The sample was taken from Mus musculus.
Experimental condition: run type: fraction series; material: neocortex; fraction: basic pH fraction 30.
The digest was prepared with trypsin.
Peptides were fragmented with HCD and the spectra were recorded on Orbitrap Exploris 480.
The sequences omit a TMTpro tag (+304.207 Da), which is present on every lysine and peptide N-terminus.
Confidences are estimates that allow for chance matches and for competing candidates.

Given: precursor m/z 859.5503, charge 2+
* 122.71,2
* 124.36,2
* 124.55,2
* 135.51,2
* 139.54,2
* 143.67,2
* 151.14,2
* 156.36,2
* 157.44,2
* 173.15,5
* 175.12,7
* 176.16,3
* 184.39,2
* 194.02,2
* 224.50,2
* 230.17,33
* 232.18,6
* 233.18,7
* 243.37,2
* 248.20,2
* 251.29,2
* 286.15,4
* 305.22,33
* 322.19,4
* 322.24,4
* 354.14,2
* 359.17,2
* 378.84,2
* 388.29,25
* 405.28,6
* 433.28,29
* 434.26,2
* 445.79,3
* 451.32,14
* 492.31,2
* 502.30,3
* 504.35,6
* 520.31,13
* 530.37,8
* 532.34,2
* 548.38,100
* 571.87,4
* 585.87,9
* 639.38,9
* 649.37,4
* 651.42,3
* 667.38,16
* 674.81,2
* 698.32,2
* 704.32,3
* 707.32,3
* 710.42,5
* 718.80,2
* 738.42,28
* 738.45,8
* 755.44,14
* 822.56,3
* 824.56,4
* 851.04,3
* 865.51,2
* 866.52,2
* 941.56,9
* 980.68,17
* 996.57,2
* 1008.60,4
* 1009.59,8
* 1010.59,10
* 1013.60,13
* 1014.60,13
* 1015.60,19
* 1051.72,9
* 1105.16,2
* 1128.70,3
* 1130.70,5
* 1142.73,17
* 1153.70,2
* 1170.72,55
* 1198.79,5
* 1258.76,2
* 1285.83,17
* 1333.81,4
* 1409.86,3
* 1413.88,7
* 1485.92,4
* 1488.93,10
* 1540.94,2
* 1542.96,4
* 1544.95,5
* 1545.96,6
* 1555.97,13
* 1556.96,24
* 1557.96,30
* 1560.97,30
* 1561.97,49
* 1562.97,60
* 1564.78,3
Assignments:
ion	m/z
whole tag	305.22
a1	405.28
b1	433.28
y1	451.32
a2	492.31
b2-18	502.30
b2	520.31
y2-18	530.37
y2	548.38
b5(2+)	585.87
a3	639.38
b3-18	649.37
int(FAK)	651.42
b3	667.38
a4	710.42
b4	738.42
int(SFAK)	738.45
parent-17(2+)	851.04
y3	980.68
y4	1051.72
a5	1142.73
b5-17	1153.70
b5	1170.72
y5	1198.79
y6	1285.83
Proposed peptide: QSFAKPK (prob. 99%)
Formula: C61[13C]21H135N13[15N]6O19 | Precursor error: +8.9 ppm | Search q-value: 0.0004 | Source protein: Twinfilin-1 (Twf1, Q91YR1) | Species: Mus musculus | Measured neutral mass: 1717.086 Da | Order taken from the database: none